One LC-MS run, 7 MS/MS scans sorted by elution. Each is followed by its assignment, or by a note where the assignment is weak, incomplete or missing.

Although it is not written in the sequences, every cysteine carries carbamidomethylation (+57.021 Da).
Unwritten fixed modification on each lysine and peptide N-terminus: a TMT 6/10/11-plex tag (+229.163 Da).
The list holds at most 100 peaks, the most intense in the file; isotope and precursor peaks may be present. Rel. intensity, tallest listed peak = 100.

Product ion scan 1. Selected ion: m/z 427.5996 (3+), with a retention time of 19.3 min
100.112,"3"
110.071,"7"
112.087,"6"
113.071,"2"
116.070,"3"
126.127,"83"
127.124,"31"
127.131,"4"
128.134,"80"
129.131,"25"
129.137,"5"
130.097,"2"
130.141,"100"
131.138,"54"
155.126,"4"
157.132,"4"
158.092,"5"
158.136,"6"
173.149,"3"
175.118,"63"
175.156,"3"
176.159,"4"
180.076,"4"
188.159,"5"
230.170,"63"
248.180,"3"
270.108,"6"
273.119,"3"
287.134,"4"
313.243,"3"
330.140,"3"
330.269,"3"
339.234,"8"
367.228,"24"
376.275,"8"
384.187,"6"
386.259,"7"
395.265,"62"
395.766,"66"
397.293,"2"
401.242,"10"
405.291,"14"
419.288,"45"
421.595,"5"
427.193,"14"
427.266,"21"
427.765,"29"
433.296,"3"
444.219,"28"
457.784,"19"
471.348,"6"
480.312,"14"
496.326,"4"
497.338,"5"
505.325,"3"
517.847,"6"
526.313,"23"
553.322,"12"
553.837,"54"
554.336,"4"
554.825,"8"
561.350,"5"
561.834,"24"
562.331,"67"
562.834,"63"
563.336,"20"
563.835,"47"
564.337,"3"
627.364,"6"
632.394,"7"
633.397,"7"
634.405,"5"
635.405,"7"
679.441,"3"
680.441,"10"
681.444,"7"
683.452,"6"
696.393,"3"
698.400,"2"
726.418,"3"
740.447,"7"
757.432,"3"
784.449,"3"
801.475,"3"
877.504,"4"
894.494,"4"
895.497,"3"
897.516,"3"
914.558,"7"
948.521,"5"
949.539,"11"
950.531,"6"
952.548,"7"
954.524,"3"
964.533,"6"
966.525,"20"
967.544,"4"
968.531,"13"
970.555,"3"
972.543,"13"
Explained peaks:
175.118  y1 +R
444.219  y4 +PGD
801.475  y5 +K
401.242  y5++
914.558  y6 +L
457.784  y6++
367.228  b1 +H
480.312  b2 +L
419.288  b3++ +K
496.326  b5++ +PG
553.837  b6++ +D
158.092  y1-NH3
273.119  y2-NH3
330.140  y3-NH3
784.449  y5-NH3
339.234  a1
421.595  parent-H2O+++
270.108  internal PGD
627.364  internal KPGD
110.071  imm H
112.087  imm R-NH3
230.170  cleaved tag
126.127  reporter
127.124  reporter
127.131  reporter
128.134  reporter
129.131  reporter
129.137  reporter
130.141  reporter
131.138  reporter
554.336  b6++ M+1
Plausible peptides:
- HLKPGDR (confidence 0.99)
Modified residues: only the fixed ones
Elemental formula: C51[13C]8H99N15[15N]2O14
Bond coverage: 5 of 6
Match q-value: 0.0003

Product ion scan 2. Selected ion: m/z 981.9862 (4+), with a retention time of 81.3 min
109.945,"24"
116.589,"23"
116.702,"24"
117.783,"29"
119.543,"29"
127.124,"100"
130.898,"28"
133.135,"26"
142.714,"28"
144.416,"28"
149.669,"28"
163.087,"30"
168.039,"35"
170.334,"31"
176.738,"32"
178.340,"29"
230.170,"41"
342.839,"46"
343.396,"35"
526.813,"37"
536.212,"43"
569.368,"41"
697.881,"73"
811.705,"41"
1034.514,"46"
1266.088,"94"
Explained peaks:
1266.088  y19++
697.881  b8++
1034.514  b14++
230.170  cleaved tag
127.124  reporter
Plausible peptides:
- WSDNAPHKPNYSPDKYPAEGLEENYCR (confidence 0.60)
- none of these (confidence 0.40)

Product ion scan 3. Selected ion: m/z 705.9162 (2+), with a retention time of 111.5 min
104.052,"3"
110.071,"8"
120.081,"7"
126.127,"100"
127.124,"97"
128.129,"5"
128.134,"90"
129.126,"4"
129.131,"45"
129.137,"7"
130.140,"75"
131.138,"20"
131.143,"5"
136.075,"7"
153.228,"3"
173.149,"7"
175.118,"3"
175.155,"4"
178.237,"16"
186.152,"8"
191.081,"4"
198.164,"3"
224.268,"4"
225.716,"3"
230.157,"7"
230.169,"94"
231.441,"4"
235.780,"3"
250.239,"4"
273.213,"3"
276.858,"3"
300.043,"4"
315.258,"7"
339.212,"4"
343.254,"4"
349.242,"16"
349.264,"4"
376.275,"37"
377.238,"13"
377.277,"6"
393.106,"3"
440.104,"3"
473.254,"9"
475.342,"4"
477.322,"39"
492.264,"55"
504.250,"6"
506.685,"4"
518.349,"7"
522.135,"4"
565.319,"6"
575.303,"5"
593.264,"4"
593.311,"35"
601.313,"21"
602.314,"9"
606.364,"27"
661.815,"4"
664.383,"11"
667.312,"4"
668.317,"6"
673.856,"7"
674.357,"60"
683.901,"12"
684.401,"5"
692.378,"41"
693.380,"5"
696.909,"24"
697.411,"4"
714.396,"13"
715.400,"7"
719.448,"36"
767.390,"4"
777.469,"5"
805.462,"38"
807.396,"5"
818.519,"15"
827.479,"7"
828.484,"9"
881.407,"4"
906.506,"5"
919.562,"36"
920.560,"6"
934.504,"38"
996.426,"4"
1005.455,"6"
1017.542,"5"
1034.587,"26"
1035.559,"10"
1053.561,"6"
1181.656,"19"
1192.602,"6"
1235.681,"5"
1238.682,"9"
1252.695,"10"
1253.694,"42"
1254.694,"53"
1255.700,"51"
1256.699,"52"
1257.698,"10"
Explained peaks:
376.275  y1 +K
477.322  y2 +T
606.364  y3 +E
719.448  y4 +L
818.519  y5 +V
919.562  y6 +T
1034.587  y7 +D
377.238  b1 +F
492.264  b2 +D
593.311  b3 +T
692.378  b4 +V
805.462  b5 +L
934.504  b6 +E
1035.559  b7 +T
575.303  b3-H2O
1017.542  b7-H2O
349.242  a1
565.319  a3
664.383  a4
777.469  a5
906.506  a6
696.909  parent-H2O++
120.081  imm F
230.169  cleaved tag
126.127  reporter
127.124  reporter
128.129  reporter
128.134  reporter
129.126  reporter
129.131  reporter
129.137  reporter
130.140  reporter
131.138  reporter
131.143  reporter
377.277  y1 M+1
693.380  b4 M+1
697.411  parent-H2O++ M+1
920.560  y6 M+1
Plausible peptides:
- FDTVLETK (confidence 0.99)
Modified residues: only the fixed ones
Elemental formula: C59[13C]8H109N11[15N]2O19
Bond coverage: 7 of 7
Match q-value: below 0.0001
Probable second peptide in the scan: AGDQIICMDDVYGGTNR [z=3] - y1 175.118, b3 473.254, y5 504.250, b4 601.313, y6 667.312, b5 714.396, b6 827.479, y8 881.407

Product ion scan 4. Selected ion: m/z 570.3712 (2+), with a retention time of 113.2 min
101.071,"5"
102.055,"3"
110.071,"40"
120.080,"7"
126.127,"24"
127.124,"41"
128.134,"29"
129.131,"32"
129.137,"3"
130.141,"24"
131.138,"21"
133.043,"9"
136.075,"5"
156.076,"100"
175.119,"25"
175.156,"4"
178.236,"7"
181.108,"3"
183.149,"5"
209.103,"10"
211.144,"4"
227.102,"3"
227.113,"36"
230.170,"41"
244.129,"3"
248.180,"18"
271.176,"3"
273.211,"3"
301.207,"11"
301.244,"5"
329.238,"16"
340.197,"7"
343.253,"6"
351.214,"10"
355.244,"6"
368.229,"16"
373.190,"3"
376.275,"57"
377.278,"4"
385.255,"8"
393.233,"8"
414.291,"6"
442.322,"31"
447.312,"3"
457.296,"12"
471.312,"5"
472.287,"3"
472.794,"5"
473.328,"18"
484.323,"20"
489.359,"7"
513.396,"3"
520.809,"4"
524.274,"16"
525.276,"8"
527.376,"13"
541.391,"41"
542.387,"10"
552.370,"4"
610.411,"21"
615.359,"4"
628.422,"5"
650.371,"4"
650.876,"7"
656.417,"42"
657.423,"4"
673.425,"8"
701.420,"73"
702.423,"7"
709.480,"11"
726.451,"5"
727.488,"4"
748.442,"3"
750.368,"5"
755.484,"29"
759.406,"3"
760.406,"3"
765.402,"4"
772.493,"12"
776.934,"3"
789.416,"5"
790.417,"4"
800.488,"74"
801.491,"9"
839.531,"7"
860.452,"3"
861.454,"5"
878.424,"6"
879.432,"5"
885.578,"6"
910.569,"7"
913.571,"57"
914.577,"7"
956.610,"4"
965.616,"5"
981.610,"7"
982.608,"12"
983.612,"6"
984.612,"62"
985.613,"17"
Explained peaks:
175.119  y1 +R
385.255  y3 +PL
484.323  y4 +V
726.451  y6 +LE
839.531  y7 +L
301.207  b1 +A
414.291  b2 +L
527.376  b3 +L
656.417  b4 +E
755.484  b5 +V
965.616  b7 +PL
271.176  y2-NH3
368.229  y3-NH3
273.211  a1
628.422  a4
727.488  a5
102.055  imm E
230.170  cleaved tag
126.127  reporter
127.124  reporter
128.134  reporter
129.131  reporter
129.137  reporter
130.141  reporter
131.138  reporter
657.423  b4 M+1
Plausible peptides:
- ALLEVPLR (confidence 0.99)
Modified residues: only the fixed ones
Elemental formula: C50[13C]4H95N12[15N]O13
Bond coverage: 6 of 7
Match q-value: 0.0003

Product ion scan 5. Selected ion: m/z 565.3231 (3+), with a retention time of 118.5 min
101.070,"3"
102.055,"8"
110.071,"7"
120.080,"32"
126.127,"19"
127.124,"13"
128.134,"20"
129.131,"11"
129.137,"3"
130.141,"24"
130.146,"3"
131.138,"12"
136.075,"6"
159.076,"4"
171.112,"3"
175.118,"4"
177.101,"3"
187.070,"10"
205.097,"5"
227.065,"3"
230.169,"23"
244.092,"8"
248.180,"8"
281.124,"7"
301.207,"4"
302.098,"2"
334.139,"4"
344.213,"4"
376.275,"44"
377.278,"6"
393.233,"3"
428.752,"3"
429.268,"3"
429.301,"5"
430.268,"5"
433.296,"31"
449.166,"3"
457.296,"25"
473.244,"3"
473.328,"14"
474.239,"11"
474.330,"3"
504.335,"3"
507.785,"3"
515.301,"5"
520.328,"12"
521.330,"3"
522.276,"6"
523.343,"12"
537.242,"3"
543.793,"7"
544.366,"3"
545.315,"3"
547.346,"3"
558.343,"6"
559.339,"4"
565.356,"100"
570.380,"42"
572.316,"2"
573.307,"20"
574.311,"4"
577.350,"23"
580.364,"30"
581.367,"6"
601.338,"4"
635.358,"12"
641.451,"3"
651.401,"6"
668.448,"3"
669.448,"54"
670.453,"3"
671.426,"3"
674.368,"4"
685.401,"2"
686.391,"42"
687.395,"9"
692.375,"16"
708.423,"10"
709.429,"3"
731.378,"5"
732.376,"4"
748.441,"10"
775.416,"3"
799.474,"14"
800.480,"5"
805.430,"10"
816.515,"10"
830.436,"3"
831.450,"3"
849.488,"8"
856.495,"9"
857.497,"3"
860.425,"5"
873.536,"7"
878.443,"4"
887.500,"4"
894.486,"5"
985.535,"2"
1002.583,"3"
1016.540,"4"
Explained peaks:
376.275  y1 +K
433.296  y2 +G
520.328  y3 +S
577.350  y4 +G
692.375  y5 +D
878.443  y7 +GE
344.213  b1 +N
457.296  b2 +I
570.380  b3 +L
669.448  b4 +V
816.515  b5 +F
873.536  b6 +G
1002.583  b7 +E
559.339  y4-H2O
674.368  y5-H2O
860.425  y7-H2O
429.301  a2
641.451  a4
159.076  internal GE-CO
177.101  internal FG-CO
187.070  internal GE
205.097  internal FG
302.098  internal GED
334.139  internal FGE
449.166  internal FGED
102.055  imm E
120.080  imm F
230.169  cleaved tag
126.127  reporter
127.124  reporter
128.134  reporter
129.131  reporter
129.137  reporter
130.141  reporter
130.146  reporter
131.138  reporter
377.278  y1 M+1
521.330  y3 M+1
670.453  b4 M+1
Plausible peptides:
- NILVFGEDGSGK (confidence 0.99)
Modified residues: only the fixed ones
Elemental formula: C70[13C]8H126N16[15N]2O23
Bond coverage: 11 of 11
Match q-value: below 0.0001

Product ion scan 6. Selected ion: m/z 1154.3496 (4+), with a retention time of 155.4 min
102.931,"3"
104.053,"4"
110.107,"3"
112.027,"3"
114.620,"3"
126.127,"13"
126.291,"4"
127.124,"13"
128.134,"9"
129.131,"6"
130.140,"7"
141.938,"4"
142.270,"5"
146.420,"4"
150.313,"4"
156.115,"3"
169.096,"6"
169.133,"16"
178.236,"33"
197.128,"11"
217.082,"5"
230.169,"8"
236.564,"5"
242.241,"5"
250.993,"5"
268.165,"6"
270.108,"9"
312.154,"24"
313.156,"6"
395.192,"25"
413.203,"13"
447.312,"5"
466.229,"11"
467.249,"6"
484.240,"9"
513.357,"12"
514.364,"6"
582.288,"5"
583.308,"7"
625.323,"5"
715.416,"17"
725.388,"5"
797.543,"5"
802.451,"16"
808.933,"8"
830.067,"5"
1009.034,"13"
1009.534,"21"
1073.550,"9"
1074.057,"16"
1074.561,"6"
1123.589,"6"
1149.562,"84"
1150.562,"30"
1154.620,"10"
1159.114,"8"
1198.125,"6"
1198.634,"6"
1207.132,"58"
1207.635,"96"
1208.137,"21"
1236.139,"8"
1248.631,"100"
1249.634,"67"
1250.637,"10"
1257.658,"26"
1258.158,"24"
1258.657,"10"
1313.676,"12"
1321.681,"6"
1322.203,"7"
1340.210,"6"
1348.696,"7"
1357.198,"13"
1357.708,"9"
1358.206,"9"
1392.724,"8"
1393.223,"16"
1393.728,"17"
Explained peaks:
447.312  y2 +AK
808.933  y12++
1009.034  y16++
1073.550  y17++ +E
1207.132  y20++ +PAV
1257.658  y21++ +T
1321.681  y22++ +Q
1357.198  y23++ +A
1392.724  y24++ +A
513.357  b3 +GLL
715.416  b5 +SD
802.451  b6 +S
1149.562  b9 +MTD
1248.631  b10 +V
1198.125  y20-H2O++
1348.696  y23-NH3++
169.096  internal PA
169.133  internal VP-CO
197.128  internal VP
217.082  internal TD
268.165  internal PAV
312.154  internal DVP
413.203  internal TDVP
484.240  internal PVDTA
583.308  internal PVDTAV
104.053  imm M
230.169  cleaved tag
126.127  reporter
127.124  reporter
128.134  reporter
129.131  reporter
130.140  reporter
313.156  internal DVP M+1
514.364  b3 M+1
1009.534  y16++ M+1
1074.057  y17++ M+1
1074.561  y17++ M+2
1150.562  b9 M+1
1198.634  y20-H2O++ M+1
1207.635  y20++ M+1
1208.137  y20++ M+2
1249.634  b10 M+1
1250.637  b10 M+2
1258.158  y21++ M+1
1258.657  y21++ M+2
1357.708  y23++ M+1
1358.206  y23++ M+2
1393.223  y24++ M+1
1393.728  y24++ M+2
Plausible peptides:
- GLLSDSMTDVPVDTAVAAQTPAVEGLTEAEEEELRAELAK (confidence 0.90)
Modified residues: only the fixed ones
Elemental formula: C192[13C]8H331N47[15N]2O72S
Bond coverage: 14 of 39
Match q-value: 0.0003

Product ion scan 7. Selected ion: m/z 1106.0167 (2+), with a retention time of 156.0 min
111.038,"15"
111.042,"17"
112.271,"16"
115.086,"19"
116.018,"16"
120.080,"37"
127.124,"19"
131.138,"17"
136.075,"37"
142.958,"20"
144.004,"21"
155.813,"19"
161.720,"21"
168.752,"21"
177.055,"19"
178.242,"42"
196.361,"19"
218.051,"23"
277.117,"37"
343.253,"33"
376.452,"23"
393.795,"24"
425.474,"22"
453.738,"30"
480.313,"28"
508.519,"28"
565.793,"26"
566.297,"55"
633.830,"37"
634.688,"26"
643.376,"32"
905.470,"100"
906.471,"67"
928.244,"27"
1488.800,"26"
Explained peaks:
343.253  b1 +I
480.313  b2 +H
643.376  b3 +Y
905.470  b5 +FD
565.793  b7++ +PQ
120.080  imm F
136.075  imm Y
127.124  reporter
131.138  reporter
906.471  b5 M+1
Plausible peptides:
- IHYFDPQYFEFEFEA (confidence 0.90)
Modified residues: only the fixed ones
Elemental formula: C106[13C]4H140N19[15N]O29
Bond coverage: 5 of 14
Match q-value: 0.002

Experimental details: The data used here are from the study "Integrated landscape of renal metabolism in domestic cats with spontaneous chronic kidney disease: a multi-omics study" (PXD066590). The biological material was derived from Felis catus. Experimental condition: material: kidney cortex. The protease used was trypsin. Spectrometer: Orbitrap Fusion Lumos.